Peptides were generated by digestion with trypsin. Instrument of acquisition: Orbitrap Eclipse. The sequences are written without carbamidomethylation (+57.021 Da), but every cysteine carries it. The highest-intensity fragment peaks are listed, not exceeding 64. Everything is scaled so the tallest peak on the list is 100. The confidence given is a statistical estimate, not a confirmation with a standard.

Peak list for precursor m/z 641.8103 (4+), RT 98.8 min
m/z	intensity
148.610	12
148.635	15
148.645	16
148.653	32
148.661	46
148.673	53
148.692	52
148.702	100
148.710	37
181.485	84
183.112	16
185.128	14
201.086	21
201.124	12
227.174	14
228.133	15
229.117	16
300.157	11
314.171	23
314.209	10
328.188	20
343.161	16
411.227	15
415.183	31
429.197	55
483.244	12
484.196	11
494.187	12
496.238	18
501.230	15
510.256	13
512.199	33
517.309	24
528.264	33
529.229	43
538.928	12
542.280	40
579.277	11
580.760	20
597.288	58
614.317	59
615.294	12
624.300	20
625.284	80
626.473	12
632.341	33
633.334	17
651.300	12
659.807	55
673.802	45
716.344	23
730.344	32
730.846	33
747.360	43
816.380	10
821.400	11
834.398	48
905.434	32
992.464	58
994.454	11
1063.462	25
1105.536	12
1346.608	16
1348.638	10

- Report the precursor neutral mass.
  The calculation (m/z − 1.00728) × 4 returns 2563.212 Da.

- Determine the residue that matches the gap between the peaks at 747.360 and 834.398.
  The gap is 87.038, which matches serine (S), residue mass 87.032.

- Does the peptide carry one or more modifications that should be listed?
  No modification to report.

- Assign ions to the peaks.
  - internal ILS, 314.209
- y4, 517.309
- b9++, 580.760
- y5-H2O, 614.317
- y5, 632.341
- b10++, 673.802
- b11++, 730.344
- b11++ M+1, 730.846
- y6, 747.360
- y7-H2O, 816.380
- b13-H2O++, 821.400
- y7, 834.398
- y8, 905.434
- y9, 992.464
- b8, 1063.462
- y10, 1105.536
- b10, 1346.608

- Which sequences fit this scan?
  TTFFHHEYPWILSASDDQTIR
ID confidence: very high, 99%
Runners-up: none